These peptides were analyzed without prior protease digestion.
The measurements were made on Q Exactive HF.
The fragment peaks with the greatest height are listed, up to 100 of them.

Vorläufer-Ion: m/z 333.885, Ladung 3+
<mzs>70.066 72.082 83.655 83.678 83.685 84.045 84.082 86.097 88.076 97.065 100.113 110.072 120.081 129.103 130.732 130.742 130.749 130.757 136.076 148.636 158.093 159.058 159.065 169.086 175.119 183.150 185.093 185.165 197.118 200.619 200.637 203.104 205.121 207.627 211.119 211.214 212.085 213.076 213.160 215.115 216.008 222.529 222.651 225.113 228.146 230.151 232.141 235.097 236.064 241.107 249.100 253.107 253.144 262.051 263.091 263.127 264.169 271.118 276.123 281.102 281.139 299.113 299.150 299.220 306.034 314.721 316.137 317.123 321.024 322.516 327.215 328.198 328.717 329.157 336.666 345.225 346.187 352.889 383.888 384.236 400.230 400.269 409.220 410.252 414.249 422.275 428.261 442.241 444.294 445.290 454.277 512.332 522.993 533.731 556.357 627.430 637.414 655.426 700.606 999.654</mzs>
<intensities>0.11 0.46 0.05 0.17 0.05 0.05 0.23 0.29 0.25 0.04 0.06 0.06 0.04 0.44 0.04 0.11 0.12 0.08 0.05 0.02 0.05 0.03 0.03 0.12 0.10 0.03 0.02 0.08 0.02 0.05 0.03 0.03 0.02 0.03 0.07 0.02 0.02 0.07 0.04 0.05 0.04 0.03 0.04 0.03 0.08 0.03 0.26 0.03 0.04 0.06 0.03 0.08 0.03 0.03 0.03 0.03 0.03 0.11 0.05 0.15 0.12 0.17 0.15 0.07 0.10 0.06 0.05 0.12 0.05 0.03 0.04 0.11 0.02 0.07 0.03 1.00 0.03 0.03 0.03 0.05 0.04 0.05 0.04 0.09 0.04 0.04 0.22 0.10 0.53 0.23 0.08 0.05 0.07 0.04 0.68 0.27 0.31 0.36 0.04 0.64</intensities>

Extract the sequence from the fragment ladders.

The neutral mass is 998.633 Da for the 3+ precursor at m/z 333.885.

Take water plus a proton (19.018) as the start and read the y series from the C-terminus:
y1 175.119: +156.101 = R
y2 232.141: +57.022 = G
y3 345.225: +113.084 = L/I
y4 444.294: +99.069 = V
From the last y ion to the whole peptide (MH+): 555.35 = an unresolved gap

b ions read from the N-terminal end; the starting point is a proton (1.007):
b2 228.146: +227.139 = a gap, perhaps A + R, or L/I + N, or Q + V
b3 327.215: +99.069 = V
b4 428.261: +101.046 = T
b5 556.357: +128.096 = K
b6 655.426: +99.069 = V
Gap from the last b ion to MH+ - H2O: 326.20 = an unresolved gap

From these steps alone: <gap 227.139>VTKVLGR. Leu and Ile weigh the same, so both are written L.

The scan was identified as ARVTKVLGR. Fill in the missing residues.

227.139 = AR (calculated 227.138)
Whole peptide: calculated 998.635 Da, measured 998.633.

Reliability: 0.99
Peaks accounted for:
m/z 72.082: immonium V
m/z 84.082: immonium K-17
m/z 86.097: immonium L/I
m/z 158.093: y1-17
m/z 175.119: y1
m/z 185.165: int. VL-28
m/z 211.119: b2-17
m/z 213.160: int. VL
m/z 215.115: y2-17
m/z 222.651: y4^2
m/z 228.146: b2
m/z 230.151: int. TK
m/z 232.141: y2
m/z 299.220: a3
m/z 327.215: b3
m/z 328.198: y3-17
m/z 345.225: y3
m/z 400.269: a4
m/z 410.252: b4-18
m/z 428.261: b4
m/z 444.294: y4
m/z 556.357: b5
m/z 627.430: a6
m/z 637.414: b6-18
m/z 655.426: b6